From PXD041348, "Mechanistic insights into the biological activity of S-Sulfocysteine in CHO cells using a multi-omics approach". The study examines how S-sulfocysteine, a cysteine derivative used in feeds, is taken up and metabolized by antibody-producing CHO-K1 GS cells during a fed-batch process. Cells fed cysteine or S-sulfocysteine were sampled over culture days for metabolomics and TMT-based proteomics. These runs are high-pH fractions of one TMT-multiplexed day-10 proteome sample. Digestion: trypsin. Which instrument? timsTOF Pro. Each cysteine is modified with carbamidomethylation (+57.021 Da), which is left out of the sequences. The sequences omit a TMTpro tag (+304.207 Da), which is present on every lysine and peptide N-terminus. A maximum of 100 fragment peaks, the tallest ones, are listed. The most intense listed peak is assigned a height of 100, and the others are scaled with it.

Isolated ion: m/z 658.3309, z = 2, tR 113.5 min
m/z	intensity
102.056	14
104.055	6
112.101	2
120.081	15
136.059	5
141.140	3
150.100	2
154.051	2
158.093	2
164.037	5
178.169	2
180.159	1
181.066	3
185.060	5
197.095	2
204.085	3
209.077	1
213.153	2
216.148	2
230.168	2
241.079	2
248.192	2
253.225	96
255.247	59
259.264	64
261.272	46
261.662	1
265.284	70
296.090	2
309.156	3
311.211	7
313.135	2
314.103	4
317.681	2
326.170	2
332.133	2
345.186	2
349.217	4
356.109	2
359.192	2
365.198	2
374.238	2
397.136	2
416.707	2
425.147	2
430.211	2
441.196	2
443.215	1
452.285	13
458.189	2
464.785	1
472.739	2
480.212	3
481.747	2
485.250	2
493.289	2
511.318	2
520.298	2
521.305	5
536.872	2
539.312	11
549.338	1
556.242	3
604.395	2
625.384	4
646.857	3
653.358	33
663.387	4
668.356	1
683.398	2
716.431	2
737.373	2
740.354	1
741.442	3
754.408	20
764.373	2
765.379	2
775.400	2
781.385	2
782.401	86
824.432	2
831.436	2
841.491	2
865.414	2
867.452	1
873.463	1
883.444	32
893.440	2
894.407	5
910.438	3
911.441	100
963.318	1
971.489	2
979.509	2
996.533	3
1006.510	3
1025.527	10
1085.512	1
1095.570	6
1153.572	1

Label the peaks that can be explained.
452.285: b1 | 539.312: b2 | 653.358: b3 | 782.401: b4 | 911.441: b5 | 1095.570: b7 | 521.305: b2-H2O | 765.379: b4-NH3 | 893.440: b5-H2O | 894.407: b5-NH3 | 1006.510: b6-H2O | 511.318: a2 | 754.408: a4 | 883.444: a5 | 443.215: EEIA internal | 102.056: imm E | 104.055: imm M | 120.081: imm F

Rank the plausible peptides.
FSNEEIAMA (fairly high)

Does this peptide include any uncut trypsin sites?
Zero.

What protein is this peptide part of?
Fructose-bisphosphate aldolase (Aldoa, A0A061IB69), residues 298 to 306; number of other genes with the same peptide: 2.